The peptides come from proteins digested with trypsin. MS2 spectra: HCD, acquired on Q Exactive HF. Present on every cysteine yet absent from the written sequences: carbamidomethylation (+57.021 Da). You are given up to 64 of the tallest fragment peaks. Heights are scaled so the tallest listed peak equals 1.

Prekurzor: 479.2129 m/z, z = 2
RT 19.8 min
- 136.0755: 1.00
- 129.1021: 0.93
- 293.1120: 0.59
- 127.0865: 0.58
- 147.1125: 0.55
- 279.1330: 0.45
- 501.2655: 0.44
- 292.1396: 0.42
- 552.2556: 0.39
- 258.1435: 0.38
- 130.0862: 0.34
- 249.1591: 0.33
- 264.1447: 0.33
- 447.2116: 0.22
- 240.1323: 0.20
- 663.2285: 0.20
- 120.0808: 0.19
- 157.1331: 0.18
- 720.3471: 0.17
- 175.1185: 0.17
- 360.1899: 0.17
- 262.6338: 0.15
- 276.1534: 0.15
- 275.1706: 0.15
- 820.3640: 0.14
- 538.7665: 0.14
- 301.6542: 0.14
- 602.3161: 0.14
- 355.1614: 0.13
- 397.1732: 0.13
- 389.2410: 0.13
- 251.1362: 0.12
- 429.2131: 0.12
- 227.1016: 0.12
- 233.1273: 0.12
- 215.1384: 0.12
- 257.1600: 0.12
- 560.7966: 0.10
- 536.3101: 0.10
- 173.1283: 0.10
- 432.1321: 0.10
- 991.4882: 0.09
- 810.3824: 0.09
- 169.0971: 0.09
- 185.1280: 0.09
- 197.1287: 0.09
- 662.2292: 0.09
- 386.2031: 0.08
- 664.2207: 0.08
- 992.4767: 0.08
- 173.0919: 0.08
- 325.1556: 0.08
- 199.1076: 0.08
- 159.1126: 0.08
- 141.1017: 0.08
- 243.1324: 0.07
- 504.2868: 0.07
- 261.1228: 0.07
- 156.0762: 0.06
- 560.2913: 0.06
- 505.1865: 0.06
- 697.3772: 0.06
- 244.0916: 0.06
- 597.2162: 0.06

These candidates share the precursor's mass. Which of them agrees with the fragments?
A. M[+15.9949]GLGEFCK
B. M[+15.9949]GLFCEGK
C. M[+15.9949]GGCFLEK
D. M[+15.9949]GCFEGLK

Candidate C, M[+15.9949]GGCFLEK. Matched b and y ion counts: 2 for A, 2 for B, 5 for C and 2 for D.

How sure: 99%
Annotation: 120.0808 is imm. F, 129.1021 is y1-H2O, 130.0862 is y1-NH3, 147.1125 is y1, 258.1435 is y2-H2O, 276.1534 is y2, 389.2410 is y3, 447.2116 is precursor-CH4SO^2, 505.1865 is b5-CH4SO, 536.3101 is y4, 810.3824 is y7